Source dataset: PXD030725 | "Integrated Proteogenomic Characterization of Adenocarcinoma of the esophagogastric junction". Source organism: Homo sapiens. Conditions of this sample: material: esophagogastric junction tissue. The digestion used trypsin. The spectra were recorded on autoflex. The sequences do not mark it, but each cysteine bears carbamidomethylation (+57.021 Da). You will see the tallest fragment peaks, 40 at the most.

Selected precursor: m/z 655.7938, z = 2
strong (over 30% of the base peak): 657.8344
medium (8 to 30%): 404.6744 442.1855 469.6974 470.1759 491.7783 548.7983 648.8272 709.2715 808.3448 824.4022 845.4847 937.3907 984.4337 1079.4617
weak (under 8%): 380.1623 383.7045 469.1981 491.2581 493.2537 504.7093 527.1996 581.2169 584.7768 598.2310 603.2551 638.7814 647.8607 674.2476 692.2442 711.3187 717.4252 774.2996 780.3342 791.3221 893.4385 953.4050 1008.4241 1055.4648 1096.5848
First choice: QNYSTDVEAAVN (0.90)
Formula: C54H83N15O23
Mass error: -4.3 ppm
Bonds covered: 5 of 11
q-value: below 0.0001
Organism: Homo sapiens
Termini: one end was not made by the enzyme
Order taken from the database: Q1-D6, V11-N12
Labelled peaks: 692.2442 -> b6-NH3 | 709.2715 -> b6 | 791.3221 -> b7-NH3 | 808.3448 -> b7 | 937.3907 -> b8 | 1008.4241 -> b9 | 1079.4617 -> b10